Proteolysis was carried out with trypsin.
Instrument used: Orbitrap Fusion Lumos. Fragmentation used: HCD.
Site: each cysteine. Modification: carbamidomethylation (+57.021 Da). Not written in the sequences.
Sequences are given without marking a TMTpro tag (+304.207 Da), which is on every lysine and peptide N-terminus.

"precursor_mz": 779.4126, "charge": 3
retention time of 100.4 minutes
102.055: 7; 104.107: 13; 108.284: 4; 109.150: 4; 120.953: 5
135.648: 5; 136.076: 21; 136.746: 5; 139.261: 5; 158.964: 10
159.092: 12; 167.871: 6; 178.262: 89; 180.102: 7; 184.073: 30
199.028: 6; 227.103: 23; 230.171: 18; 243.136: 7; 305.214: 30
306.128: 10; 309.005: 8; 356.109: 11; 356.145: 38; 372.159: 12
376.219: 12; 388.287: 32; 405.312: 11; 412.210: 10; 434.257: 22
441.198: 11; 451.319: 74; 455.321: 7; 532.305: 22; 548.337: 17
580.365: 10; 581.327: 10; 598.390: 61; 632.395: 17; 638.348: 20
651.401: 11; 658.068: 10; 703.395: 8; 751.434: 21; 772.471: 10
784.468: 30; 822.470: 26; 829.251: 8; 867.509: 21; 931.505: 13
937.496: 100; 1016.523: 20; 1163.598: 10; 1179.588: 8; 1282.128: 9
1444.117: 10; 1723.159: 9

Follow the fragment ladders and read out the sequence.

At charge 3+, a precursor m/z of 779.4126 gives a neutral mass of 2335.216 Da.

y series, read from the C-terminus, beginning at water plus a proton (19.018):
y1 451.319: +432.301 = K(+304.21)
y2 598.390: +147.071 = F
y3 784.468: +186.078 = W
y4 931.505: +147.037 = M(+15.99)
Gap from the last y ion to MH+: 1404.72 = a gap that this step does not resolve

Series: b; read from: N-terminus; start: a proton (1.007):
b1 434.257: +433.250 = E with the terminal +304.21
b2 581.327: +147.070 = F
b3 638.348: +57.021 = G
b4 751.434: +113.086 = L/I
b5 822.470: +71.036 = A
b6 937.496: +115.026 = D
b8 1163.598: +226.102 = possibly E + P (order not shown)

b 1163.598 plus y 931.505 differs from the neutral mass plus two protons by 242.13 = possibly E + L/I (order not shown)

These steps get as far as EFGLAD[226.102 Da][242.13 Da]M[+15.9949]WFK, leaving the gaps open. Mass does not tell L from I, so L stands for either.

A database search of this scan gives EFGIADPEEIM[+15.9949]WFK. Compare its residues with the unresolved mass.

Gap 226.102 -> PE (226.095)
Gap 242.13 -> EI (242.127)
Calculated mass 2335.206 Da; observed 2335.216 Da.

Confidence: 99%
Fragment annotation: 102.055 is immonium E, 159.092 is immonium W, 227.103 is int. PE, 243.136 is int. EI, 305.214 is cleaved tag, 356.145 is int. PEE, 434.257 is b1, 451.319 is y1, 581.327 is b2, 598.390 is y2, 638.348 is b3, 751.434 is b4, 784.468 is y3, 822.470 is b5, 867.509 is y4-CH4SO, 931.505 is y4, 937.496 is b6, 1163.598 is b8